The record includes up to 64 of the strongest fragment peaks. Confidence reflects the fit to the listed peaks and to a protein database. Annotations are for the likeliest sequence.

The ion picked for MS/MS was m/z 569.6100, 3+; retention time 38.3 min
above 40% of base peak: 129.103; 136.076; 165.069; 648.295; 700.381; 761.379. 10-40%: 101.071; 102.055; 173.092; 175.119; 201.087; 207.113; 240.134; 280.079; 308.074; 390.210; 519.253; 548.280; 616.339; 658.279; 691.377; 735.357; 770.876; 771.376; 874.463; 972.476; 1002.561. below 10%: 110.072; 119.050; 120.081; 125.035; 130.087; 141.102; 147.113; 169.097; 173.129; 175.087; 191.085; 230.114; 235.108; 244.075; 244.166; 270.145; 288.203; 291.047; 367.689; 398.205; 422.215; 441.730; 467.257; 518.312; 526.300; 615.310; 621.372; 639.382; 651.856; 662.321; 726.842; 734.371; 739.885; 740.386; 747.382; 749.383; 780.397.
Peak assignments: {"175.119": "y1", "390.210": "y3", "519.253": "y4", "648.295": "y5", "761.379": "y6", "874.463": "y7", "1002.561": "y8", "616.339": "y10²⁺", "651.856": "y11²⁺", "700.381": "y12²⁺", "467.257": "y12³⁺", "780.397": "y13²⁺", "308.074": "b2", "691.377": "y12-H2O²⁺", "244.075": "b2-CH4SO", "280.079": "a2", "548.280": "precursor-CH4SO³⁺", "270.145": "int PAT", "398.205": "int PATQ", "526.300": "int PATQK", "639.382": "int PATQKL", "101.071": "Q immonium", "102.055": "E immonium"}
Putative peptide: M[+15.9949]C[+57.0215]PATQKLIEESQR 99%
Mods: oxidation on M1 and carbamidomethylation on C2
Elemental formula: C69H119N21O25S2
Calculated monoisotopic mass: 1705.8127 Da
Share of listed intensity explained: 45%
Backbone bonds with an ion: 11 of 13
Source protein: Pinin (PNN, Q9H307)
Position in protein: 248-261
Protein's organism: Homo sapiens
Observed mass: 1705.808 Da

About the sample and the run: Sample from Homo sapiens. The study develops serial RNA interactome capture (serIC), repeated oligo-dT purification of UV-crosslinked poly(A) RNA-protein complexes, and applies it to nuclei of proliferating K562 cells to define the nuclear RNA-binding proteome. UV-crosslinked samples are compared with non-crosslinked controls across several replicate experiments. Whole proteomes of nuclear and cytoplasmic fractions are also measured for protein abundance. Conditions of this sample: strain: K562; material: nuclear fraction; extract: total protein; method: nanoLC-MS/MS Q Exactive Plus, data-dependent. The digest was prepared with trypsin. MS2 fragmentation method: HCD.